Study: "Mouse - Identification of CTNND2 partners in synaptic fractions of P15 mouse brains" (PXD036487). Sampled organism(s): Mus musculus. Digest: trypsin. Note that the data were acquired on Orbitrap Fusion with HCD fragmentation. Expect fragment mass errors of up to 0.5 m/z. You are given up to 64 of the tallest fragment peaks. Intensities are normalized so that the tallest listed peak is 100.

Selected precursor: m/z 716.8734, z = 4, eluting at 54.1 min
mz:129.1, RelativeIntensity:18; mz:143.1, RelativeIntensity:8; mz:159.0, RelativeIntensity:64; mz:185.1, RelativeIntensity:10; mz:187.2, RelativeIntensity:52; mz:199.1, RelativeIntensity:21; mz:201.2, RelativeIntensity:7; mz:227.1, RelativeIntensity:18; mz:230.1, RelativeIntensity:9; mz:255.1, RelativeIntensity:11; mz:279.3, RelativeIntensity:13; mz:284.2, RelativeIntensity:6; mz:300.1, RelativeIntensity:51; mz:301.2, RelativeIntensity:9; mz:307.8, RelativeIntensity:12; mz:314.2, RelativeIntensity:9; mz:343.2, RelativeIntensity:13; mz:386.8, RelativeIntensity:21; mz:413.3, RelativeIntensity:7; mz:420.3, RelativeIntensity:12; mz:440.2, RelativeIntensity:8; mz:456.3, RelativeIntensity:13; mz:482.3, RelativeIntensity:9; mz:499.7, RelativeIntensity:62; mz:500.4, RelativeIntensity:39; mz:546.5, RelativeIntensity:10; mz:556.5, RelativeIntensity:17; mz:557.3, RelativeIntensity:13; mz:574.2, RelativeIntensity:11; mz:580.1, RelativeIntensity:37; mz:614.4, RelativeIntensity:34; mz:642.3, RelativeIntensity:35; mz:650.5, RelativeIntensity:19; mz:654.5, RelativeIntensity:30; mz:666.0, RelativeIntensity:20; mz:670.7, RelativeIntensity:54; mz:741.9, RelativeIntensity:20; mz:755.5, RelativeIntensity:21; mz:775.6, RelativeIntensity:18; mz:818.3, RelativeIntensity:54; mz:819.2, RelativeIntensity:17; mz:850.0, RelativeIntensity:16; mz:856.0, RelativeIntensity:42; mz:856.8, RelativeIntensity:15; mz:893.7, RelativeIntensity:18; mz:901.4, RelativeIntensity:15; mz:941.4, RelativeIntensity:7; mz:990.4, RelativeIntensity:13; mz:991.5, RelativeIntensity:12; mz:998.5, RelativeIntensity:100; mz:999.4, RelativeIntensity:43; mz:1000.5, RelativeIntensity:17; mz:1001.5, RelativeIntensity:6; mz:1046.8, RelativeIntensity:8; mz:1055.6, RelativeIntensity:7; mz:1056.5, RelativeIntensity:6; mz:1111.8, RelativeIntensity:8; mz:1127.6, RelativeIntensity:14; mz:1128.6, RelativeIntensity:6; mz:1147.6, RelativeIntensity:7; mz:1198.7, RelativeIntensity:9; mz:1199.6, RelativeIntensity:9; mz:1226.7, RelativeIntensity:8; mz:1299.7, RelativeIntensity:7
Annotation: y4 = 420.3, y5 2+ +H = 279.3, y6 +G = 614.4, y6 2+ = 307.8, y7 2+ +A = 343.2, y8 2+ +S = 386.8, y9 +E = 901.4, y10 +P = 998.5, y10 2+ = 499.7, y12 +SL = 1198.7, y13 +T = 1299.7, y13 2+ = 650.5, y16 3+ +HSL = 546.5, y17 3+ +T = 580.1, y20 2+ +KED = 1055.6, y22 2+ +AL = 1147.6, y24 2+ +SA = 1226.7, y24 3+ = 818.3, y25 3+ +I = 856.0, y26 3+ +I = 893.7, b2 +SV = 187.2, b3 +I = 300.1, b4 +I = 413.3, b5 +S = 500.4, b7 +AA = 642.3, b8 +L = 755.5, b11 +KED = 1127.6, b5-H2O = 482.3, a2 = 159.0, y11 2+ or b16 3+ = 556.5, y11 or y21 2+ = 1111.8, y10 isotope = 999.4, b11 isotope = 1128.6, y12 isotope = 1199.6
Sequence: SVIISAALKEDTHSLTSLPESAGHSASR, probability 99%
Modified residues: none
Elemental formula: C121H202N36O44
Calculated monoisotopic mass: 2863.4676 Da
Precursor mass error: -1.1 ppm
Explained intensity: 67%
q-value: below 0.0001
Order taken from the database: S1-V2, K9-D11, H13-L15, S17-L18, S25-R28